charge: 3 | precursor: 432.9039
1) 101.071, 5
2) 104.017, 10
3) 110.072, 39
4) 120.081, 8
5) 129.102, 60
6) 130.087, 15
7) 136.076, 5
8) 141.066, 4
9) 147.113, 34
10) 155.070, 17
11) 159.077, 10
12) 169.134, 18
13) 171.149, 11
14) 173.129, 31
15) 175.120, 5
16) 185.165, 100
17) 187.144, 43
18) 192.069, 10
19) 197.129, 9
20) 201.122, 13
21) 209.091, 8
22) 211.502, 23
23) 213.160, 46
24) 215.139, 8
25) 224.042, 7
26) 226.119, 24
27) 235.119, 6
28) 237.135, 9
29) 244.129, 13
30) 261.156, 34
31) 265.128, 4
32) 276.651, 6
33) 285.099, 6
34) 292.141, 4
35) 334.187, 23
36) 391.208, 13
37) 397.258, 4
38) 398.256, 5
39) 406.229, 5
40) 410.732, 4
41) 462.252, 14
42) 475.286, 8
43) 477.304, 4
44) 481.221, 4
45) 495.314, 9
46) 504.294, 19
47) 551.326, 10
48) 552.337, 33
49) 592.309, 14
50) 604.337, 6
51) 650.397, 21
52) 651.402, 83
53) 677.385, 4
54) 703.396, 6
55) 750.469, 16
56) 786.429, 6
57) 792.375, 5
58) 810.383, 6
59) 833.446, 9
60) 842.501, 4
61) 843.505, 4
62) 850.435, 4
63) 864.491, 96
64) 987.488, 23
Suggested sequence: IPVHM(+15.99)VETINK, secure
Mods: oxidation on M5; Calculated monoisotopic mass: 1295.6908 Da; Precursor error: -0.7 ppm; Matched intensity: 24%; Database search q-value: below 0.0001; Measured neutral mass: 1295.690 Da; Residues the ladder does not order: P2-V3, T8-I9
Assignments: 147.113 y1, 261.156 y2, 475.286 y4, 604.337 y5, 703.396 y6, 850.435 y7, 987.488 y8, 592.309 y10^2, 129.102 y1-H2O, 130.087 y1-NH3, 244.129 y2-NH3, 786.429 y7-CH4SO, 110.072 H immonium

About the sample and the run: The material is from Bacillus subtilis subsp. subtilis str. 168. Recorded for this sample: strain: 168. Peptides were produced with trypsin as the protease. Measured on Q Exactive.